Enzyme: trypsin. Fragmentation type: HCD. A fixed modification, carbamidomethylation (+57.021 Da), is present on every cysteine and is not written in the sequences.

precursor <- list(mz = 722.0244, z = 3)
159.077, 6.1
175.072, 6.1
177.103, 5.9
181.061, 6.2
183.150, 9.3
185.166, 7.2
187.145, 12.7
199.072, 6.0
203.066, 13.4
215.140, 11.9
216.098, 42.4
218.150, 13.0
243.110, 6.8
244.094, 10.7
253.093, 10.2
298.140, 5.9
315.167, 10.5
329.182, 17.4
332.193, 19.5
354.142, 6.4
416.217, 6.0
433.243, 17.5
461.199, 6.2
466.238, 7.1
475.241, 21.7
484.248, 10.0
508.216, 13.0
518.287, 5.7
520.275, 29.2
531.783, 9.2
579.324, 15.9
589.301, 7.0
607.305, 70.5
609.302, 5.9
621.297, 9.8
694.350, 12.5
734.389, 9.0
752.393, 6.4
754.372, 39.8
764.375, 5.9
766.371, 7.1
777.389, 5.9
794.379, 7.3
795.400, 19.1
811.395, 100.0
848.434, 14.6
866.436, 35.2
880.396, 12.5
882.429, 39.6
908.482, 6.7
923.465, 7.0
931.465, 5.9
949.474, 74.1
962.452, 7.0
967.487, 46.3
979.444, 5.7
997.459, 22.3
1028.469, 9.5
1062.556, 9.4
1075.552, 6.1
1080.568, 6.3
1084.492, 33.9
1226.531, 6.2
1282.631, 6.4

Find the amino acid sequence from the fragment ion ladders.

The precursor, m/z 722.0244 with charge state 3+, has neutral mass 2163.051 Da.

y series, read from the C-terminus, beginning at water plus a proton (19.018):
y2 218.150: +199.132 = possibly A + K (order not shown)
y3 332.193: +114.043 = N
y4 433.243: +101.050 = T
y5 520.275: +87.032 = S
y6 607.305: +87.030 = S
y7 754.372: +147.067 = F
y8 811.395: +57.023 = G
y9 882.429: +71.034 = A
y10 997.459: +115.030 = D
y11 1084.492: +87.033 = S
MH+ minus the last y ion: 1079.57 = a gap (residues unknown)

b series, read from the N-terminus, beginning at a proton (1.007):
b2 216.098: +215.091 = possibly N + T, or Q + S (order not shown)
b3 329.182: +113.084 = L/I
b5 579.324: +250.142 = possibly H + L/I (order not shown)
b6 694.350: +115.026 = D
b7 795.400: +101.050 = T
b8 866.436: +71.036 = A
b9 967.487: +101.051 = T
b10 1080.568: +113.081 = L/I
b12 1282.631: +202.063 = possibly A + M, or D + S (order not shown)

Result: (215.091 Da)L(250.142 Da)DTATLSDAGFSSTN(199.132 Da), incomplete where a mass is shown. Read L as L or I.

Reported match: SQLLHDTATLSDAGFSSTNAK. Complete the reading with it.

215.091: SQ, 215.091 by calculation
250.142: LH, 250.143 by calculation
199.132: AK, 199.132 by calculation
Total: 2163.044 Da calculated, 2163.051 Da from the precursor.

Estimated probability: 99%
Matched peaks: y2 +AK at 218.150, y3 +N at 332.193, y4 +T at 433.243, y5 +S at 520.275, y6 +S at 607.305, y7 +F at 754.372, y8 +G at 811.395, y9 +A at 882.429, y10 +D at 997.459, y11 +S at 1084.492, b2 +SQ at 216.098, b3 +L at 329.182, b5 +LH at 579.324, b6 +D at 694.350, b7 +T at 795.400, b8 +A at 866.436, b9 +T at 967.487, b9++ at 484.248, b10 +L at 1080.568, b12 +SD at 1282.631, y3-NH3 at 315.167, y4-NH3 at 416.217, y6-H2O at 589.301, y10-H2O at 979.444, b2-NH3 at 199.072, b7-H2O at 777.389, b8-H2O at 848.434, b9-H2O at 949.474, b9-H2O++ at 475.241, b10-H2O at 1062.556, b10-H2O++ at 531.783, int. SS at 175.072, int. TL-CO at 187.145, int. SD at 203.066, int. TL at 215.140, int. DAG at 244.094, int. HD at 253.093, int. HDT at 354.142